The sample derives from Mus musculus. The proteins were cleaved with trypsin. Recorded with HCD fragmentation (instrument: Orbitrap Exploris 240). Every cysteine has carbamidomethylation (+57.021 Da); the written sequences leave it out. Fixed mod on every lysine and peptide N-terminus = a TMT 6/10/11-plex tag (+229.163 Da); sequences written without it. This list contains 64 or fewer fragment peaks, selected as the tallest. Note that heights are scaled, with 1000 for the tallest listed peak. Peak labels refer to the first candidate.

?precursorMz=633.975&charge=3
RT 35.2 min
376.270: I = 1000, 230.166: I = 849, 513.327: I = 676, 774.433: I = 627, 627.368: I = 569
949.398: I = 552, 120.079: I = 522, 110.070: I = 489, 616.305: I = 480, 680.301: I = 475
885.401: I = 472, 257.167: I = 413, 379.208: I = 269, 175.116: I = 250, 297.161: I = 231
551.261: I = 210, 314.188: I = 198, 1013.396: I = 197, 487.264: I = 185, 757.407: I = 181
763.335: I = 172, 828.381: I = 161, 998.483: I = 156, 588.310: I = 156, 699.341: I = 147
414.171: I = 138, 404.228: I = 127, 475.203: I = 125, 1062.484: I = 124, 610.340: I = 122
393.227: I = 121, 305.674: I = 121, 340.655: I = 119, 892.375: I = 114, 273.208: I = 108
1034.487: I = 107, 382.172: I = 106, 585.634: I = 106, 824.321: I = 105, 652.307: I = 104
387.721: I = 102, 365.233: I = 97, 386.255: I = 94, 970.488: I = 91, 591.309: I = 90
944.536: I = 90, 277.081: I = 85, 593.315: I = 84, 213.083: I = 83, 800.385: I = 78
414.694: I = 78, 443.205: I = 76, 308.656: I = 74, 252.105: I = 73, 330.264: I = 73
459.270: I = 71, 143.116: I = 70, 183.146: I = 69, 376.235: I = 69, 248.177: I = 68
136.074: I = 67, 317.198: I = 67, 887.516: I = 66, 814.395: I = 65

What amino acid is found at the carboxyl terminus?
K, that is, lysine.

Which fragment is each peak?
y_1 at 376.270, y_2 at 513.327, y_2 2+ at 257.167, y_3 at 627.368, y_3 2+ at 314.188, y_4 at 774.433, y_4 2+ at 387.721, y_5 at 887.516, y_6 at 944.536, b_1 at 317.198, b_2 at 404.228, b_3 at 551.261, b_4 at 680.301, b_7 at 1013.396, y_3-NH3 at 610.340, y_3-NH3 2+ at 305.674, y_4-NH3 at 757.407, y_4-NH3 2+ at 379.208, b_3-CH4SO at 487.264, b_4-CH4SO at 616.305, b_5-CH4SO at 763.335, b_6-CH4SO at 892.375, b_7-CH4SO at 949.398, b_8-CH4SO at 1062.484, a_2 at 376.235, a_4 at 652.307, NH internal at 252.105, M[Oxidation]E internal at 277.081, imm. H at 110.070, imm. F at 120.079, cleaved tag at 230.166

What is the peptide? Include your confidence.
SSM[Oxidation]EM[Oxidation]EGIFNHK, 99%

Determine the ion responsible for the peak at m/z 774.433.
That's y_4 at m/z 774.433, in other words the last 4 residues (FNHK), charge 1+.

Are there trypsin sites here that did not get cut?
There are none.

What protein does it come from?
Triple functional domain protein (Trio, Q0KL02), residues 1723 to 1734.

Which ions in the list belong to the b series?
b1, b2, b3, b4 and b7.